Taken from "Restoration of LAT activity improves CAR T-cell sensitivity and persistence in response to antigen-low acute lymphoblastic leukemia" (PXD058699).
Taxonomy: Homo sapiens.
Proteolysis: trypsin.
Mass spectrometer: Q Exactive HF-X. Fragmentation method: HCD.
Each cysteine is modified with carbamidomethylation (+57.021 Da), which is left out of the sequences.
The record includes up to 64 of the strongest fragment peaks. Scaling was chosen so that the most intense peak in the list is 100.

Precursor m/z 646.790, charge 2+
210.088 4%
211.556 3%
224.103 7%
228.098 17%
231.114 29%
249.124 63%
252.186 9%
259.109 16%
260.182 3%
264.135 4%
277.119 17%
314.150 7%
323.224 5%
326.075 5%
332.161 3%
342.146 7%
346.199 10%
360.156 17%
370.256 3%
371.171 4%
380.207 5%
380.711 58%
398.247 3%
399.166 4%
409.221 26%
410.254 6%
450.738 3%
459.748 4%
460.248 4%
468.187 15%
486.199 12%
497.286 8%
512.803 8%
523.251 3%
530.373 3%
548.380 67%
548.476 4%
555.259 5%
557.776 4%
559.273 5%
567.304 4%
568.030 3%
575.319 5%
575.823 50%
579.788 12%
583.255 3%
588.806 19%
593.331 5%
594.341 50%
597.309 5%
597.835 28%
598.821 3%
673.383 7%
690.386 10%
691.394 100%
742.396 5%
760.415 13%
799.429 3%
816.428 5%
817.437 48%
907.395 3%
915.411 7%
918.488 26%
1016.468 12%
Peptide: EFTGS[Phospho]PPSSATK[Label:2H(4)]
ID confidence: almost certain
Elemental formula: C52H78[2H]4N13O23P; Matched intensity: 56%; Bond coverage: 8 of 11; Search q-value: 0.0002; From protein: TBC1 domain family member 5 (TBC1D5, Q92609); Precursor neutral mass: 1291.565 Da; Order not fixed by the main ion series: E1-F2, G4-S5, T11-K12
Peak labels: 249.124 -> a2, 252.186 -> y2, 259.109 -> b2-H2O, 277.119 -> b2, 323.224 -> y3, 326.075 -> TGS[Phospho] internal, 346.199 -> y7²⁺, 360.156 -> b3-H2O, 380.711 -> y8-H3PO4²⁺, 409.221 -> y9-H3PO4²⁺, 410.254 -> y4, 459.748 -> y10-H3PO4²⁺, 460.248 -> y10-H3PO4²⁺ M+1, 497.286 -> y5, 594.341 -> y6, 673.383 -> y7-H2O, 691.394 -> y7, 760.415 -> y8-H3PO4, 817.437 -> y9-H3PO4, 915.411 -> y9, 918.488 -> y10-H3PO4, 1016.468 -> y10